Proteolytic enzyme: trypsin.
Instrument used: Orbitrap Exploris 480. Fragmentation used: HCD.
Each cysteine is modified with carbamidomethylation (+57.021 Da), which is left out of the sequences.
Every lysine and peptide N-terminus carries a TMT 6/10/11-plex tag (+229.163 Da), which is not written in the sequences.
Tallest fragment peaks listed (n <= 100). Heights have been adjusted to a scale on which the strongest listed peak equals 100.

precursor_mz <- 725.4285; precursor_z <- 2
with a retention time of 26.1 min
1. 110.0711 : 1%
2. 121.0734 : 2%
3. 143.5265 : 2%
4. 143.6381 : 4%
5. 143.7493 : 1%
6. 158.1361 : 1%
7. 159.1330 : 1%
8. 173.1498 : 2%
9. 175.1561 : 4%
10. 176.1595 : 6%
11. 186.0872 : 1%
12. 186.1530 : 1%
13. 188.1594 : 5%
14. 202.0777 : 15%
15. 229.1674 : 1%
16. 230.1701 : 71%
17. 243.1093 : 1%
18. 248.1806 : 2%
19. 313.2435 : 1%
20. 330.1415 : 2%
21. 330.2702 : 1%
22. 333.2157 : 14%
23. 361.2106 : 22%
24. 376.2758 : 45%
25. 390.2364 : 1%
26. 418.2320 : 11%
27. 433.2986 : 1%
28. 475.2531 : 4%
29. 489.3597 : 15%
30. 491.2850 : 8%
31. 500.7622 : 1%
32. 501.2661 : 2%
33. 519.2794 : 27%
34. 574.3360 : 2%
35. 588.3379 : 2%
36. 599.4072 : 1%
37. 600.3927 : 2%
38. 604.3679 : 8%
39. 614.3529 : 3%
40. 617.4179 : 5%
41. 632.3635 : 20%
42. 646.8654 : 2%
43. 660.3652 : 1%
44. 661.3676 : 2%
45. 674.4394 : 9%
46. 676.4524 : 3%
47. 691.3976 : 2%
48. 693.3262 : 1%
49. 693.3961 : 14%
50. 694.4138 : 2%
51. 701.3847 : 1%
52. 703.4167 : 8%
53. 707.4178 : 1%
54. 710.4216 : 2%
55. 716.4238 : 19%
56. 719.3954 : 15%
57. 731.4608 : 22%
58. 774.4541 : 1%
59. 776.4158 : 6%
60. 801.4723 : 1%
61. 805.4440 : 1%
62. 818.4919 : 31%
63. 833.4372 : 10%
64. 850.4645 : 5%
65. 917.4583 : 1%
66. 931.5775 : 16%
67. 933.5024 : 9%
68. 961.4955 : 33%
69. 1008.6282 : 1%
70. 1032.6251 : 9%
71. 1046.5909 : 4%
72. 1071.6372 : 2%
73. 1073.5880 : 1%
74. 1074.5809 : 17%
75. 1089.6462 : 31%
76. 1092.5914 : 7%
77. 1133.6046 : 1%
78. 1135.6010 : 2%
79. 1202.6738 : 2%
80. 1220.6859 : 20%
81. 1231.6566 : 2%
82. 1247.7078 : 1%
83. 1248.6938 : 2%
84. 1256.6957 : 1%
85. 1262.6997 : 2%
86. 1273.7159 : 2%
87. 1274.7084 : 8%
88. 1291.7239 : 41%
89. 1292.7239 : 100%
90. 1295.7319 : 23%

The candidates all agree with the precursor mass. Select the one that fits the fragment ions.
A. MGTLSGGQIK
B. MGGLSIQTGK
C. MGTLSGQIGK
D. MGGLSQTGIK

A, peptide MGTLSGGQIK. The b and y ion matches total 18 for A, 9 for B, 15 for C and 10 for D.

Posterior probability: 99%
Peak identities: internal-GQ at 186.0872, cleaved tag at 230.1701, internal-GGQ at 243.1093, internal-SGGQ at 330.1415, a1 at 333.2157, b1 at 361.2106, y1 at 376.2758, a2 at 390.2364, b2 at 418.2320, y2 at 489.3597, a3 at 491.2850, b3-18 at 501.2661, b3 at 519.2794, y3-18 at 599.4072, y3-17 at 600.3927, a4 at 604.3679, b4-18 at 614.3529, y3 at 617.4179, b4 at 632.3635, y4 at 674.4394, a5 at 691.3976, b5-18 at 701.3847, precursor-18^2 at 716.4238, b5 at 719.3954, y5 at 731.4608, b6 at 776.4158, y6-17 at 801.4723, a7 at 805.4440, y6 at 818.4919, b7 at 833.4372, y7 at 931.5775, a8 at 933.5024, b8 at 961.4955, y8 at 1032.6251, a9 at 1046.5909, y9-18 at 1071.6372, b9 at 1074.5809, y9 at 1089.6462